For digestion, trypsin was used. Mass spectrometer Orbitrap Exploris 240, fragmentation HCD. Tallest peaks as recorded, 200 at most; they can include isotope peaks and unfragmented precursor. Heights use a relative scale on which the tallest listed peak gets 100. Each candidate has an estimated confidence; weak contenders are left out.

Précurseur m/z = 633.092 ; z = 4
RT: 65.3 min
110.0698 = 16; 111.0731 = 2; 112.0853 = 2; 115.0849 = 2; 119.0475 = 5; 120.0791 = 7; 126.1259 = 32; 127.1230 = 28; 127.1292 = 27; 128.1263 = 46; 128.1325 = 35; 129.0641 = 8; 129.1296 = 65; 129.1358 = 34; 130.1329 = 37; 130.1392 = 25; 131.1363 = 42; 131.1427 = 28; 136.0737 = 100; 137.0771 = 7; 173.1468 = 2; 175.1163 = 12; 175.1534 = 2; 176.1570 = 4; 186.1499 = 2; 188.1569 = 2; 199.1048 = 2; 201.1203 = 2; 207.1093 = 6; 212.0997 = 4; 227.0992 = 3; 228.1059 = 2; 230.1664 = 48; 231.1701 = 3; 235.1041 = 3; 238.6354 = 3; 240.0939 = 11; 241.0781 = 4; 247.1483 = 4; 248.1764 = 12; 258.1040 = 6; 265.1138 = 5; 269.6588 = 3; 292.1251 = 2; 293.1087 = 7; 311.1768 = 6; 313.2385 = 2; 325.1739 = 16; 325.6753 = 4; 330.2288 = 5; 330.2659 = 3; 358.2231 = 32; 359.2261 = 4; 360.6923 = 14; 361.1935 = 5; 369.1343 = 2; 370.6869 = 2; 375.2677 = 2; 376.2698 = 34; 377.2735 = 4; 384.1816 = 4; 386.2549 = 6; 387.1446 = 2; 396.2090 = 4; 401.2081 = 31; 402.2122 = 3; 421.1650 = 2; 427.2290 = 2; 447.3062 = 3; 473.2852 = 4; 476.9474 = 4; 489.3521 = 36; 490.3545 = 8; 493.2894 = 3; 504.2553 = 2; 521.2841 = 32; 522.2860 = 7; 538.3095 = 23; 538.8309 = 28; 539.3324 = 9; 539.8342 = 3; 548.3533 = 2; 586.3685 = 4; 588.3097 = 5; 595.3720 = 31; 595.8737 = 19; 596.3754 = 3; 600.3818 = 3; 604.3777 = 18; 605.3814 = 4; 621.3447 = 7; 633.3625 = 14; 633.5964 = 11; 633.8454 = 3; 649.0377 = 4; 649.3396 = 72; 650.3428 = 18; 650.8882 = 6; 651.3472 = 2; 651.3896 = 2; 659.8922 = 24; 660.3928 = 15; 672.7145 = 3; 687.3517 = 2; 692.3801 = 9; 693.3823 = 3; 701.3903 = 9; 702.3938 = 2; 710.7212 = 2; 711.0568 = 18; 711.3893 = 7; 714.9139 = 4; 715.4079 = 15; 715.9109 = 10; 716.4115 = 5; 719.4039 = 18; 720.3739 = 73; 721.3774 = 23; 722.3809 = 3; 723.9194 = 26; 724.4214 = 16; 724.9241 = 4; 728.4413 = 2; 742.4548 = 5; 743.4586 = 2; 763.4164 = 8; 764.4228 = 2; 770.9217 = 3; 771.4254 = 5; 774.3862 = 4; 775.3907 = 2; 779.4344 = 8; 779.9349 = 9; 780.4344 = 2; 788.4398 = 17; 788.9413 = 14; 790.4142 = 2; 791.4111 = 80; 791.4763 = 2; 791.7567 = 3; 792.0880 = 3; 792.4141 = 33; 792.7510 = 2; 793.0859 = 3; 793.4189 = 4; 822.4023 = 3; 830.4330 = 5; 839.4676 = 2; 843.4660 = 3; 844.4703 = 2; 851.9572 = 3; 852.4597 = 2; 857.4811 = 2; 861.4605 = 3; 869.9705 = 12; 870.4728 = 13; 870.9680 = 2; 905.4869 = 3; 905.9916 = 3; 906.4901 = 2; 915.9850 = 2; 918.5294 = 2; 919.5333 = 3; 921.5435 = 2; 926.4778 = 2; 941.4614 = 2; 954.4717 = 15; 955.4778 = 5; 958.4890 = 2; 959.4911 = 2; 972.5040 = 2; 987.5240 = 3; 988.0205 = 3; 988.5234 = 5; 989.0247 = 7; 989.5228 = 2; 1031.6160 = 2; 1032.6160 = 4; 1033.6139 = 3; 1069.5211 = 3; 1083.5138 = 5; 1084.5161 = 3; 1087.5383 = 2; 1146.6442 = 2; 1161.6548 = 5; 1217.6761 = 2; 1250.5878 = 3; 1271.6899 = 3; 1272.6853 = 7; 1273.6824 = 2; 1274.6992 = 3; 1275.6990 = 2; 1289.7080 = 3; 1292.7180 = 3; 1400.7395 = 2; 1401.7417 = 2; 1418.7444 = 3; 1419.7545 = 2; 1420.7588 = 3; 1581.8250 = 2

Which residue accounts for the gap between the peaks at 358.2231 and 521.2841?
The spacing of 163.0610 matches tyrosine (Y), whose residue mass is 163.0633.

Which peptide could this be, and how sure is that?
1. [TMT6plex]-QYQAAYEQELK[TMT6plex]DDLK[TMT6plex] - 0.99

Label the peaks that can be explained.
136.0737 = imm(Y), 791.4111 = b5, 720.3739 = b4, 649.3396 = b3, 129.1296 = reporter, 230.1664 = intact tag, 128.1263 = reporter, 131.1363 = reporter, 130.1329 = reporter, 489.3521 = y2, 128.1325 = reporter, 129.1358 = reporter, 376.2698 = y1, 126.1259 = reporter, 521.2841 = b2, 358.2231 = b1, 595.3720 = y6++, 538.8309 = y5++, 127.1230 = reporter, 131.1427 = reporter, 127.1292 = reporter, 723.9194 = y8++, 130.1392 = reporter, 659.8922 = y7++, 721.3774 = b4 iso1, 595.8737 = y6++ iso1, 719.4039 = y4, 604.3777 = y3, 650.3428 = b3 iso1, 788.4398 = y9++, 724.4214 = y8++ iso1, 660.3928 = y7++ iso1, 715.4079 = y8-NH3++, 954.4717 = b6, 788.9413 = y9++ iso1, 870.4728 = y10++ iso1, 869.9705 = y10++, 240.0939 = internal EQ-H2O, 715.9109 = y8-NH3++ iso1, 701.3903 = y4-H2O, 692.3801 = a4, 539.3324 = y5++ iso1, 779.9349 = y9-NH3++, 490.3545 = y2 iso1, 779.4344 = y9-H2O++, 763.4164 = a5, 137.0771 = imm(Y) iso1, 293.1087 = internal YE, 621.3447 = a3, 522.2860 = b2 iso1, 650.8882 = y7-H2O++, 207.1093 = internal AY-CO, 258.1040 = internal EQ, 955.4778 = b6 iso1, 588.3097 = internal K[TMT6plex]DD, 1083.5138 = b7, 716.4115 = y8-NH3++ iso2, 265.1138 = internal YE-CO, 330.2288 = a1, 774.3862 = b5-NH3, 359.2261 = b1 iso1, 605.3814 = y3 iso1, 377.2735 = y1 iso1, 724.9241 = y8++ iso2, 586.3685 = y3-H2O, 473.2852 = internal K[TMT6plex]D, 714.9139 = y8-H2O++, 1084.5161 = b7 iso1, 231.1701 = intact tag iso1, 493.2894 = a2, 235.1041 = internal AY, 861.4605 = y10-NH3++, 905.9916 = y11++ iso1, 905.4869 = y11++, 722.3809 = b4 iso2, 600.3818 = internal ELK[TMT6plex], 539.8342 = y5++ iso2, 693.3823 = a4 iso1, 596.3754 = y6++ iso2, 728.4413 = internal QELK[TMT6plex], 775.3907 = b5-NH3 iso1, 926.4778 = a6, 702.3938 = y4-H2O iso1, 780.4344 = y9-NH3++ iso1, 387.1446 = internal EQE, 870.9680 = y10++ iso2, 421.1650 = internal YEQ, 651.3896 = y7-H2O++ iso1, 906.4901 = y11++ iso2, 292.1251 = internal YQ, 764.4228 = a5 iso1, 504.2553 = b2-NH3, 651.3472 = b3 iso2, 369.1343 = internal EQE-H2O

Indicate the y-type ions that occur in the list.
y1, y2, y3, y4, y5, y6, y7, y8, y9, y10 and y11.

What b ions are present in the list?
b1, b2, b3, b4, b5, b6 and b7.

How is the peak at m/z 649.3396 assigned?
At m/z 649.3396 the ion is b3, which denotes the first 3 residues (QYQ), charge 1+.

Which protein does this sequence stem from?
Annexin A3 (Anxa3, O35639), residues 59 to 73.